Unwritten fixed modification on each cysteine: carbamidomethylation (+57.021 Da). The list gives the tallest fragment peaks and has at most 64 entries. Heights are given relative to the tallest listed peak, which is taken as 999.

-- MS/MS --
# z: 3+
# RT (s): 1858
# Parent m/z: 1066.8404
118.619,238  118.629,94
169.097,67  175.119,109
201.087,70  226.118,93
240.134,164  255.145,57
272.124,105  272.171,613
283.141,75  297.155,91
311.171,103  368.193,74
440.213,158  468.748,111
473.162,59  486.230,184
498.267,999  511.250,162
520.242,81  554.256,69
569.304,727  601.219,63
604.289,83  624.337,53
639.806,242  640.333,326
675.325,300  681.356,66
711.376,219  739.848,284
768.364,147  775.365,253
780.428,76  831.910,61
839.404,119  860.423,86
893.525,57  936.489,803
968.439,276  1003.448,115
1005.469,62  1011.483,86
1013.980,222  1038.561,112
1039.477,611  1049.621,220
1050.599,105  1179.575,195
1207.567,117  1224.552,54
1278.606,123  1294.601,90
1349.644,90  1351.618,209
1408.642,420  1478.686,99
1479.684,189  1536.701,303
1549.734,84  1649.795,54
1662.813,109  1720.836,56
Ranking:
* AREEPGQAEAPAAAEALGAGGDNEPQAAAPEPR (prob. 99%)
Modifications: none; Elemental formula: C132H208N42O51; Mass error: +0.6 ppm; Matched intensity: 84%; Protein: Na(+)/H(+) exchange regulatory cofactor NHE-RF (NHERF1, F7C1X7); Species: Equus caballus; Precursor neutral mass: 3197.499 Da
Identified fragments: 175.12: y(1) | 272.17: y(2) | 498.27: y(4) | 569.30: y(5) | 711.38: y(7) | 936.49: y(9) | 468.75: y(9)^2 | 1179.58: y(11) | 1294.60: y(12) | 1351.62: y(13) | 1408.64: y(14) | 1479.68: y(15) | 1536.70: y(16) | 1649.80: y(17) | 1720.84: y(18) | 486.23: b(4) | 768.36: b(7) | 839.40: b(8) | 968.44: b(9) | 1039.48: b(10) | 520.24: b(10)^2 | 1207.57: b(12) | 604.29: b(12)^2 | 1278.61: b(13) | 639.81: b(13)^2 | 1349.64: b(14) | 675.33: b(14)^2 | 1478.69: b(15) | 739.85: b(15)^2 | 1549.73: b(16) | 775.37: b(16)^2 | 1662.81: b(17) | 831.91: b(17)^2 | 860.42: b(18)^2 | 255.15: y(2)-NH3 | 283.14: b(5)-H2O^2 | 1011.48: a(10) | 169.10: internal AP | 201.09: internal AE | 226.12: internal PQ | 240.13: internal APA | 272.12: internal AEA | 297.16: internal PQA | 311.17: internal APAA | 368.19: internal PQAA | 440.21: internal PAAAE | 511.25: internal PAAAEA | 554.26: internal PGQAEA

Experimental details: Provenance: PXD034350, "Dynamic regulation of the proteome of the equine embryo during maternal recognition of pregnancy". Sample origin: Equus caballus. Embryo samples concentrated on 10K Amicon filters, short SDS-PAGE, in-gel reduction, alkylation, LysC and trypsin digestion; nano-LC on a 50 cm C18 EasySpray column coupled to a Q Exactive HF-X, data-dependent acquisition, MaxQuant analysis. The sample: material: embryo (conceptus). The enzyme used for digestion was trypsin. Frag. method: HCD.